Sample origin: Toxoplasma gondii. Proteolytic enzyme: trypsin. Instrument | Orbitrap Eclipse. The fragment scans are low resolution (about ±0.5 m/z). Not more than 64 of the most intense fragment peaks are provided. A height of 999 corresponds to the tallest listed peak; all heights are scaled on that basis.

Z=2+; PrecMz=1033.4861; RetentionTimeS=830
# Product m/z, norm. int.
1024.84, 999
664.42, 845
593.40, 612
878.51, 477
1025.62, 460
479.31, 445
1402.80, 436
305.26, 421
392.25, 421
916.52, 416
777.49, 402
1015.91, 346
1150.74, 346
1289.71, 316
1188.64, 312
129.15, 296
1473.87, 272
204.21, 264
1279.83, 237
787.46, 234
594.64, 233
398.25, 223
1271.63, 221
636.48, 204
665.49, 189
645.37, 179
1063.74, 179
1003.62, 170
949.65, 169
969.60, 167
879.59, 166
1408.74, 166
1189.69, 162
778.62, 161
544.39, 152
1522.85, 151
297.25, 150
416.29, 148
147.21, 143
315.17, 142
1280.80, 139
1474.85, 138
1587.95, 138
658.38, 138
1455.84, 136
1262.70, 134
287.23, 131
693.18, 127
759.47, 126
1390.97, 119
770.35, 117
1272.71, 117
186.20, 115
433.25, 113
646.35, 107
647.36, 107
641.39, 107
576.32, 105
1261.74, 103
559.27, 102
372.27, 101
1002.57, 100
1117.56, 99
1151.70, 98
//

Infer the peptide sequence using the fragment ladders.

The precursor, m/z 1033.4861 with charge state 2+, has neutral mass 2064.958 Da.

y-ion ladder, read starting at the C-terminus, from H2O plus a proton (19.018):
y1 147.21: +128.19 = K/Q
y2 204.21: +57.00 = G
y3 305.26: +101.05 = T
y4 392.25: +86.99 = S
y5 479.31: +87.06 = S
y6 593.40: +114.09 = N
y7 664.42: +71.02 = A
y8 777.49: +113.07 = L/I
y9 878.51: +101.02 = T
y10 949.65: +71.14 = A
y11 1063.74: +114.09 = N
y12 1150.74: +87.00 = S
y13 1279.83: +129.09 = E
y14 1408.74: +128.91 = E
y15 1522.85: +114.11 = N
The last y ion falls 543.11 short of MH+, which corresponds to a gap of unknown composition

b ladder, starting at 1.007 for a proton, read from the N-terminus:
b2 186.20: +185.19 = a gap (could be A + N, or G + K/Q, in either order)
b3 315.17: +128.97 = E
b4 416.29: +101.12 = T
b5 544.39: +128.10 = K/Q
b6 658.38: +113.99 = N
b7 787.46: +129.08 = E
b8 916.52: +129.06 = E
b9 1003.62: +87.10 = S
b10 1117.56: +113.94 = N
b11 1188.64: +71.08 = A
b12 1289.71: +101.07 = T
b13 1402.80: +113.09 = L/I
b14 1473.87: +71.07 = A
b15 1587.95: +114.08 = N

Together the steps give (185.19 Da)ET(K/Q)NEESNATLANSSTG(K/Q), with each open stretch written as its mass. I and L are not distinguished.

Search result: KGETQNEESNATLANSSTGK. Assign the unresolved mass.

The gap of 185.19 is KG, calculated 185.116.
Whole peptide: calculated 2064.956 Da, measured 2064.958.

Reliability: very high, 99%
Labelled peaks:
147.21 → y(1)
204.21 → y(2)
305.26 → y(3)
392.25 → y(4)
479.31 → y(5)
593.40 → y(6)
664.42 → y(7)
777.49 → y(8)
878.51 → y(9)
949.65 → y(10)
1063.74 → y(11)
1150.74 → y(12)
1279.83 → y(13)
1408.74 → y(14)
1522.85 → y(15)
969.60 → y(19)++
186.20 → b(2)
315.17 → b(3)
416.29 → b(4)
544.39 → b(5)
658.38 → b(6)
787.46 → b(7)
916.52 → b(8)
1003.62 → b(9)
1117.56 → b(10)
1188.64 → b(11)
1289.71 → b(12)
645.37 → b(12)++
1402.80 → b(13)
1473.87 → b(14)
1587.95 → b(15)
129.15 → y(1)-H2O
576.32 → y(6)-NH3
1261.74 → y(13)-H2O
1262.70 → y(13)-NH3
297.25 → b(3)-H2O
398.25 → b(4)-H2O
641.39 → b(6)-NH3
770.35 → b(7)-NH3
1271.63 → b(12)-H2O
1455.84 → b(14)-H2O
287.23 → a(3) or y(3)-H2O
759.47 → a(7) or y(8)-H2O
1024.84 → p-H2O++
665.49 → y(7) iso1
778.62 → y(8) iso1
879.59 → y(9) iso1
1151.70 → y(12) iso1
1189.69 → b(11) iso1
1272.71 → b(12)-H2O iso1
1280.80 → y(13) iso1
1474.85 → b(14) iso1